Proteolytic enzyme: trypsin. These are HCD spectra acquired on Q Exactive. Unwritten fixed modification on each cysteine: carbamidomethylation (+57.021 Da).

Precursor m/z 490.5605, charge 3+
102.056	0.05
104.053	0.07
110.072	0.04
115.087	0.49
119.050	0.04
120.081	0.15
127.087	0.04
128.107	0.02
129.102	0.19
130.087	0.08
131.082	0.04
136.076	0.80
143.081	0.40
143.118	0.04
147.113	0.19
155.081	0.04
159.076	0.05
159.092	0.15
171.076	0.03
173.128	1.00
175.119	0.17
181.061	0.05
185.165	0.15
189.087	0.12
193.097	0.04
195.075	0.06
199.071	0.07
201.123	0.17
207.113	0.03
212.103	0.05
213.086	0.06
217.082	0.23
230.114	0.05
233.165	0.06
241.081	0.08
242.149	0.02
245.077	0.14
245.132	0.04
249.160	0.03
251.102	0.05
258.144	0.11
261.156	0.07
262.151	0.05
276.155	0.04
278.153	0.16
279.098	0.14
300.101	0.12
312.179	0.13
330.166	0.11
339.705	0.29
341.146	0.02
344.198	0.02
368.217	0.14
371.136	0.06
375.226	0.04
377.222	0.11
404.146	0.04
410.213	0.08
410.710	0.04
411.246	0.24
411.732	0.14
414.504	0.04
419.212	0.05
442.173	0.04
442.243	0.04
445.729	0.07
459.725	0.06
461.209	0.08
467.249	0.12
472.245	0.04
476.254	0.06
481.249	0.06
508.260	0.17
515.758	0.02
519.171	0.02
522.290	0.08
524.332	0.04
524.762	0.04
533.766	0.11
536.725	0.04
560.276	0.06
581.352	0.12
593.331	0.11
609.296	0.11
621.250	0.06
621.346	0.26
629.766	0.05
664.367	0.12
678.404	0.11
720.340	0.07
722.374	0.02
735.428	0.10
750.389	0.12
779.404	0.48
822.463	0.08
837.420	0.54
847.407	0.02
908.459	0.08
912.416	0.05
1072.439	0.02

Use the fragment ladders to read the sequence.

Precursor (3+) at m/z 490.5605: neutral mass 1468.660 Da.

Start at 19.018 (water plus a proton) and follow the y series from the C-terminus:
y1 175.119: +156.101 = R
y2 312.179: +137.060 = H
y3 411.246: +99.067 = V
y4 524.332: +113.086 = L/I
y5 581.352: +57.020 = G
y6 678.404: +97.052 = P
y7 735.428: +57.024 = G
y8 822.463: +87.035 = S
From the last y ion to the intact peptide (MH+): 647.20 = unidentified residues

b series from the N-terminal end, starting value H+ (1.007):
b 241.081: +240.074 = unidentified residues
b 404.146: +163.065 = Y
b 519.171: +115.025 = D

Given the precursor mass, the b ion at 519.171 and the y ion at 822.463 break bonds that are 129.04 apart: E

These singly charged ions give only part of the sequence: [gap 240.074]YDESGPGLVHR. L stands for leucine or isoleucine, which have the same mass.

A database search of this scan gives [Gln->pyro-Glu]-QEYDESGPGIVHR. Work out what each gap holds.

240.074 = [Gln->pyro-Glu]-QE (calculated 240.075)
Whole peptide: calculated 1468.658 Da, measured 1468.660.

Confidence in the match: 99%
Peaks accounted for: Imm-Y (136.076), y6++ (339.705), y3 (411.246), y1 (175.119), y7++ (368.217), y8++ (411.732), y2 (312.179), y9-H2O++ (467.249), y5 (581.352), y6 (678.404), y10++ (533.766), y7 (735.428), b2 (241.081), y8 (822.463), a2 (213.086), y9++ (476.254), int(GPG) (212.103), Imm-E (102.056), y10-H2O++ (524.762), Imm-H (110.072), y4 (524.332), b3 (404.146), b4 (519.171)
Likely also present: AASELMVMK (2+), giving b2 (143.081), y1 (147.113), b3 (230.114), y2 (278.153), y3 (377.222), y4 (508.260), y5 (621.346), y6 (750.389), y7 (837.420), y8 (908.459)